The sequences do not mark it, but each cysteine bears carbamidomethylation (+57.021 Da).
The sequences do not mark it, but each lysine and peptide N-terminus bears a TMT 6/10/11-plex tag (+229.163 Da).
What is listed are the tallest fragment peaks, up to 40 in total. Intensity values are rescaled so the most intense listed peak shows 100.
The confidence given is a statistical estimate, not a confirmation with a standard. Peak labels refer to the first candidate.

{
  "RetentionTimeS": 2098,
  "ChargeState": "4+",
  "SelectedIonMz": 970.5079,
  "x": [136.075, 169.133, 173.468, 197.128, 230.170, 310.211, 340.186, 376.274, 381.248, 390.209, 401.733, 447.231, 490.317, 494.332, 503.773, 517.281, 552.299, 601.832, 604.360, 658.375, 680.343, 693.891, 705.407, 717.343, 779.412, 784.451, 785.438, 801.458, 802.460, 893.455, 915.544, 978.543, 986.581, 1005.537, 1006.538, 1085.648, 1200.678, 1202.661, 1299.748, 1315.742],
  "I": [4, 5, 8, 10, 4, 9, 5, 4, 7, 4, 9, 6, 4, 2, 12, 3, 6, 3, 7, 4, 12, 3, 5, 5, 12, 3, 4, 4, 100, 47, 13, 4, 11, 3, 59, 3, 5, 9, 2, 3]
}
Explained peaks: y1 (376.27) | y2 (490.32) | y3 (604.36) | y4 (705.41) | y5 (802.46) | y5^2 (401.73) | y6 (915.54) | y7 (986.58) | y8 (1085.65) | y9 (1200.68) | y10 (1299.75) | b3 (517.28) | b4 (680.34) | b5 (779.41) | b6 (893.46) | b7 (1006.54) | b9 (1202.66) | b10 (1315.74) | y5-H2O (784.45) | y5-NH3 (785.44) | a7 (978.54) | internal PV-CO (169.13) | internal PV (197.13) | internal IPV (310.21) | internal PLE (340.19) | internal PVIA (381.25) | internal PVIAL (494.33) | internal PLEYVD (717.34) | Imm-Y (136.08) | tag ion (230.17)
Potential peptides:
  EASYVNIPVIALCDTDSPLEYVDVAIPTNNK, probability 99%
Monoisotopic mass: 3878.0065 Da; Error: -1.0 ppm; Explained intensity: 88%; Cleavages seen: 17 of 30; From protein: Small ribosomal subunit protein uS2 (RPS0, G0RYF9); Taxon: Chaetomium thermophilum; Measured neutral mass: 3878.002 Da

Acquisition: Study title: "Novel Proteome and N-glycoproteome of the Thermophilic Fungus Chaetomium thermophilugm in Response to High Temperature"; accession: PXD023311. Species: Thermochaetoides thermophila. Recorded for this sample: strain: CGMCC 3.17990; material: mycelium; medium: CCM medium; time: 3 days growth; temperature: 30, 50 and 55 °C mixed in one TMT set; fraction: 1. The protease here was trypsin. Precursors were fragmented using HCD; instrument: Q Exactive Plus.